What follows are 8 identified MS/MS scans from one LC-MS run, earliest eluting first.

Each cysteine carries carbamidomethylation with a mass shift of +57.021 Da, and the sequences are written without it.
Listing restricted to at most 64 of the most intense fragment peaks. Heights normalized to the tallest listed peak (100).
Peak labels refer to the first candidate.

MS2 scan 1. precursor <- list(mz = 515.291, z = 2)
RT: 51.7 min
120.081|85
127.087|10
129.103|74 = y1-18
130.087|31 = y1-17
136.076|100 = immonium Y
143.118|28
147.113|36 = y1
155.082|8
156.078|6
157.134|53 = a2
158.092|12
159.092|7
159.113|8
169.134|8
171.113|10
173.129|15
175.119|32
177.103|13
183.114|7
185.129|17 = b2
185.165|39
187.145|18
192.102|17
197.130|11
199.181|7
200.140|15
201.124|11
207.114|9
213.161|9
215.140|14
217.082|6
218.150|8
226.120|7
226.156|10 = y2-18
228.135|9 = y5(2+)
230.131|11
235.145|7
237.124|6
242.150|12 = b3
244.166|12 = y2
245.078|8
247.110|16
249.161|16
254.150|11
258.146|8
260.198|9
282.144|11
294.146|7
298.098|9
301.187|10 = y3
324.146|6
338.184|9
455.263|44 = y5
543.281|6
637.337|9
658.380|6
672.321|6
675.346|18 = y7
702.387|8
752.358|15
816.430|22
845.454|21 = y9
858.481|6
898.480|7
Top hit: AIGLGYPGGPK [0.99]

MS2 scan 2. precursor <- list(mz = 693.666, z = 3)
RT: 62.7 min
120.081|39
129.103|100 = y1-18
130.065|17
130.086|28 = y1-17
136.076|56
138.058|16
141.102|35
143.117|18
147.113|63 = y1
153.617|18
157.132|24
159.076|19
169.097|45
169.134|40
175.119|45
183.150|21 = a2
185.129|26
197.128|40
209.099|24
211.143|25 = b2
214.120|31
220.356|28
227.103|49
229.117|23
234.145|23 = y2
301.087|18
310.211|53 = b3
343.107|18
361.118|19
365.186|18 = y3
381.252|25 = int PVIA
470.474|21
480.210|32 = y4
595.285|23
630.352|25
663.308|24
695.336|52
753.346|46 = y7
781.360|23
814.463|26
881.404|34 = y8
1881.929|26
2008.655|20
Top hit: IPVIAGTGNNCTQSSVDMSK [0.90]

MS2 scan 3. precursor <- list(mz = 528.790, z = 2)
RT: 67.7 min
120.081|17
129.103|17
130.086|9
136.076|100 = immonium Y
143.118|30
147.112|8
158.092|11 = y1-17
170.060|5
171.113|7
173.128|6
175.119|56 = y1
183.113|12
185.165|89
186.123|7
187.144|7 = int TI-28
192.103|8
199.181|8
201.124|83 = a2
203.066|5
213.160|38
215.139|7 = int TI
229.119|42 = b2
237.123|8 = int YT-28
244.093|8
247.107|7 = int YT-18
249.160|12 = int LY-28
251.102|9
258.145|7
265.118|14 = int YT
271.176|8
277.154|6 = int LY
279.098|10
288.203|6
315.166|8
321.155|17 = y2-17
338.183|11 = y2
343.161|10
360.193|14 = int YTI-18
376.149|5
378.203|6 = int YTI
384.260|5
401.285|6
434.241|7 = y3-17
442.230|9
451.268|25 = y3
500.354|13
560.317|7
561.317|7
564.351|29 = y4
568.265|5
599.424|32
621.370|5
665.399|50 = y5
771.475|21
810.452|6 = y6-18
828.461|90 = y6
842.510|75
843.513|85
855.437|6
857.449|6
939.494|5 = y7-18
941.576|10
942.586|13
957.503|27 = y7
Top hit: VEYTILYR [0.99]
Probable second peptide in the scan: IVAGDVVIIR, charge 2, m/z 527.84; its peaks: 213.160 b2 | 288.203 y2 | 401.285 y3 | 500.354 y4 | 599.424 y5 | 771.475 y7 | 842.510 y8 | 941.576 y9

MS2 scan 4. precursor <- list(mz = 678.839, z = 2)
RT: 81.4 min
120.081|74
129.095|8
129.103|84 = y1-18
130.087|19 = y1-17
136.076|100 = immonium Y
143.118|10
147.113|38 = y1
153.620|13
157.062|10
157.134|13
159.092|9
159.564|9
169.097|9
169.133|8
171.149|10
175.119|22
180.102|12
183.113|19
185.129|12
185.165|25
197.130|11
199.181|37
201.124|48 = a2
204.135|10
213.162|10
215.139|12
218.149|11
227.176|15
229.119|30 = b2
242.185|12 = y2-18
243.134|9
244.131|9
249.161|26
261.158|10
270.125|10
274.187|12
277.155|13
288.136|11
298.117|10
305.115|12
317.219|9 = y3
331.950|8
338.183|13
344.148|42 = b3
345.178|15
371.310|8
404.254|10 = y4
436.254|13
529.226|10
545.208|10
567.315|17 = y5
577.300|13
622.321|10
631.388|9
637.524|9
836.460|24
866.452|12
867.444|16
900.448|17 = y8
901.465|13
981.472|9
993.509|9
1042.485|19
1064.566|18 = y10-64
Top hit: LDDLSM[Oxidation]VYSGIK [0.99]

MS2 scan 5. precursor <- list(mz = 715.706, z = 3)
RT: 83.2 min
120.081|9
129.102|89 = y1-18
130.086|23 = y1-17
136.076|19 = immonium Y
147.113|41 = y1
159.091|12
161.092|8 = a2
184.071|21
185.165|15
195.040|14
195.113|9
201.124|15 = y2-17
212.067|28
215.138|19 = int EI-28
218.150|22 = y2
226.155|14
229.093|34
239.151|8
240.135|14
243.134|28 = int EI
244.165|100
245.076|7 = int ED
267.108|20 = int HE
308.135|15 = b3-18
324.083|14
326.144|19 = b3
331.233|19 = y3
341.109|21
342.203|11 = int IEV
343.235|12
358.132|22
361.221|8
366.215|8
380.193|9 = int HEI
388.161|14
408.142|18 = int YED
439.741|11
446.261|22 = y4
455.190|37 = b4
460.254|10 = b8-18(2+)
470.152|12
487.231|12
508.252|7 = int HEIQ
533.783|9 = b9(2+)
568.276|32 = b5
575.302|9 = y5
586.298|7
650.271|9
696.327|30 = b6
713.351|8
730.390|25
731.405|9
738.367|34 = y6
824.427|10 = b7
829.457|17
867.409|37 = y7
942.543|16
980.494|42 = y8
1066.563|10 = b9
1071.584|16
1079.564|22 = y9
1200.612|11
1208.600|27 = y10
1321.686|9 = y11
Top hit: TSHEIQKIEVLEYEDLAK [0.99]

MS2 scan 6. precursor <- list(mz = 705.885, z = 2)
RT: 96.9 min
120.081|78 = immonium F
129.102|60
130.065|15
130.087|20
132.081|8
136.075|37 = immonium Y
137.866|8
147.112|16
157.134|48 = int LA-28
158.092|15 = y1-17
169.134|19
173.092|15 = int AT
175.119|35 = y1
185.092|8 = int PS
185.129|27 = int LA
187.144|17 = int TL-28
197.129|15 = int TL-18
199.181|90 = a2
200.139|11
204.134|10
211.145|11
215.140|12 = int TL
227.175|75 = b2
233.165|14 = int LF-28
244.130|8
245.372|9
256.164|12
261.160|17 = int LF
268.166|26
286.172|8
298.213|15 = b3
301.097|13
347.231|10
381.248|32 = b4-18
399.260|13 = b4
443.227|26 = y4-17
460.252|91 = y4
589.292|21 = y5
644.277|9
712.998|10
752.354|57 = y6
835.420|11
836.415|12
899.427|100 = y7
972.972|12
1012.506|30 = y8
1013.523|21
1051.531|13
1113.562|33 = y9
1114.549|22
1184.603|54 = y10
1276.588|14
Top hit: LLATLFYEPSTR [0.99]

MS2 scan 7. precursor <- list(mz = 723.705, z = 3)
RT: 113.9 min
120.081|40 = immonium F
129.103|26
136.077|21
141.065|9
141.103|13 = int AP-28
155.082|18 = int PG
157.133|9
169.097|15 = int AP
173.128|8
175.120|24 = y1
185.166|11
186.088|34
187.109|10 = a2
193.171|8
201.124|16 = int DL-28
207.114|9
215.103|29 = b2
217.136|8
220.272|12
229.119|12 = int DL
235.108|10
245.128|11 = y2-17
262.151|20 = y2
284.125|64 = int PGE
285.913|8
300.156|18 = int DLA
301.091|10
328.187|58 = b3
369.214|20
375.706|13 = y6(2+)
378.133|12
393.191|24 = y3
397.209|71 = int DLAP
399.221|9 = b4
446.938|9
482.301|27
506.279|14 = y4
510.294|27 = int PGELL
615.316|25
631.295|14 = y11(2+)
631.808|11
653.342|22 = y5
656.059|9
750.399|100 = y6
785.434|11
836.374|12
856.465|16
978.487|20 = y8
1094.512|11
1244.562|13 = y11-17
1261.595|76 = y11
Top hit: VDLAPGELLPADNNPFLMSR [0.99]

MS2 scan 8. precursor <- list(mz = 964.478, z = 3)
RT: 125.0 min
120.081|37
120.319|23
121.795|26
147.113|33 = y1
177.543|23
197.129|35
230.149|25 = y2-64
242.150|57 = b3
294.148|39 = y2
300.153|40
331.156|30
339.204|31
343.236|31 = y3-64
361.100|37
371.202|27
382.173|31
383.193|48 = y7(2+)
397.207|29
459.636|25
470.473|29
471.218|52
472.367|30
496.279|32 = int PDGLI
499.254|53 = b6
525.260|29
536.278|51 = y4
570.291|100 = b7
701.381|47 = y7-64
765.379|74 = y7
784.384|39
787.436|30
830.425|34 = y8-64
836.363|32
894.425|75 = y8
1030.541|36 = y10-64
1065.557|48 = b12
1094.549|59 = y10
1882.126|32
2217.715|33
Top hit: AAVEAGAPDGLIQCMSILTVEGTAELM[Oxidation]K [0.90]

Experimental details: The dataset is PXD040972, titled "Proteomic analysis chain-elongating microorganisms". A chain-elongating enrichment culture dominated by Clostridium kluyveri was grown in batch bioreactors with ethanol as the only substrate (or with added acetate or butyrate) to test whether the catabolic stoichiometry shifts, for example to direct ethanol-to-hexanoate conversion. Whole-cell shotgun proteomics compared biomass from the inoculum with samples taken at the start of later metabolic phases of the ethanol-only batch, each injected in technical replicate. Sample conditions: organism: Clostridium kluyveri-dominated enrichment culture; material: cell pellet; medium: mineral medium. Digestion enzyme: trypsin. Instrument: Q Exactive, HCD.